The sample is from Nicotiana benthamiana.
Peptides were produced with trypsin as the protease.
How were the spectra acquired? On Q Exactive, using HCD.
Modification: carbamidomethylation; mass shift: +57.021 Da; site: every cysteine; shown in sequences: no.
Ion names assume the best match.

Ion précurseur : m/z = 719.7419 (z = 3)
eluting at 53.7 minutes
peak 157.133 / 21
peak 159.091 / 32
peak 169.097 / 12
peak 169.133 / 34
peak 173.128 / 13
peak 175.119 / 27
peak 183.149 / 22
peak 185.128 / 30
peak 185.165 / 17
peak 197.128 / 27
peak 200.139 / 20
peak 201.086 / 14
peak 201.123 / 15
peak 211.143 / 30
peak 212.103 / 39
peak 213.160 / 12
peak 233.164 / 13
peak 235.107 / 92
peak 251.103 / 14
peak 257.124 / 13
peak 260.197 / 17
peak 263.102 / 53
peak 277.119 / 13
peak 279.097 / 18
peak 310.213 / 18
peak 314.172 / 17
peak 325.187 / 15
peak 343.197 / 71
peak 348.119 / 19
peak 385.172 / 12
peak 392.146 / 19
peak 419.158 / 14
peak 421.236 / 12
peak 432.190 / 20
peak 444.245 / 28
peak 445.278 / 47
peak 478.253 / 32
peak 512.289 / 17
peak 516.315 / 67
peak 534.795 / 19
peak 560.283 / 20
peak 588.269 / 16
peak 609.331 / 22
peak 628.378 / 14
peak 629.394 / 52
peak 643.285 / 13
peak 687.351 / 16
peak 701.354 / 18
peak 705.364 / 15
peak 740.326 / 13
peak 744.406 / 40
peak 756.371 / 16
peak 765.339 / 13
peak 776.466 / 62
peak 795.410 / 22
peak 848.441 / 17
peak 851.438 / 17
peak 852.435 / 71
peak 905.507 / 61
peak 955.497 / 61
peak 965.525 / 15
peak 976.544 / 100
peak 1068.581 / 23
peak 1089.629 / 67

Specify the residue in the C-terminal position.
K = lysine.

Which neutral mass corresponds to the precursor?
With 1.00728 as the proton mass, (m/z − 1.00728) × 3 = 2156.204 Da.

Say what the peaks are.
y2: 260.197
y4: 445.278
y5: 516.315
y6: 629.394
y7: 776.466
y8: 905.507
y9: 976.544
y10: 1089.629
b2: 185.128
b7: 744.406
b8^2: 421.236
b9: 955.497
b9^2: 478.253
b10: 1068.581
b10^2: 534.795
b4-17^2: 197.128
a2: 157.133
internal AK: 200.139
internal AE: 201.086
internal NP: 212.103
internal AGQ: 257.124
internal EF: 277.119
internal LAE: 314.172
internal PNI: 325.187
internal PYGN: 432.190
internal PYGNPN: 643.285

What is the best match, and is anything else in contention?
#1 IAKPYGNPNILAEFIAGQLK (confidence 0.99)

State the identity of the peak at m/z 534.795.
mz=534.795; ion=b10^2; description=the first 10 residues (IAKPYGNPNI), charge 2+

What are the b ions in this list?
b2, b7, b8, b9 and b10.

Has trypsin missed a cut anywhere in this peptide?
Zero missed sites.